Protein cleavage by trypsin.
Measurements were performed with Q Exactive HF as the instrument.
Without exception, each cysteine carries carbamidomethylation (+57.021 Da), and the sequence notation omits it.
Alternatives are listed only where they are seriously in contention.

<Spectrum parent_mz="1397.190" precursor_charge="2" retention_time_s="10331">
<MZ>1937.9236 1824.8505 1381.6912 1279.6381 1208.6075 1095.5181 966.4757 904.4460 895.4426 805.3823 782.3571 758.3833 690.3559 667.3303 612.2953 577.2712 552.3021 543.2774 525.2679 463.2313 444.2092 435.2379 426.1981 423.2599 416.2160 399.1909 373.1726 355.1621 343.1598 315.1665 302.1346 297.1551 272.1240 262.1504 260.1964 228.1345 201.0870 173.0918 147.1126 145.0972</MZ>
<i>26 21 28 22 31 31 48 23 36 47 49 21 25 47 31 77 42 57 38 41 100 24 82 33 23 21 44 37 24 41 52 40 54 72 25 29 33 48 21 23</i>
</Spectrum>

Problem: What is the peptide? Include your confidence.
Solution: TAEAAVQSVIEDQATALEALDDEYLK
Match confidence: firm
Lower-ranked matches: none found

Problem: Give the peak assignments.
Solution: 145.0972 [a2+], 147.1126 [y1+], 173.0918 [b2+], 201.0870 [AE internal], 228.1345 [VQ internal], 260.1964 [y2+], 272.1240 [AEA internal], 297.1551 [VQS-H2O internal], 302.1346 [b3+], 315.1665 [VQS internal], 343.1598 [AEAA internal], 355.1621 [b4-H2O+], 373.1726 [b4+], 416.2160 [a5+], 423.2599 [y3+], 426.1981 [b5-H2O+], 444.2092 [b5+], 525.2679 [b6-H2O+], 543.2774 [b6+], 552.3021 [y4+], 667.3303 [y5+], 782.3571 [y6+], 895.4426 [y7+], 966.4757 [y8+], 1095.5181 [y9+], 1208.6075 [y10+], 1279.6381 [y11+]

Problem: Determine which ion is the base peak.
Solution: At m/z 444.2092: b5+, corresponding to the first 5 residues (TAEAA), charge 1+.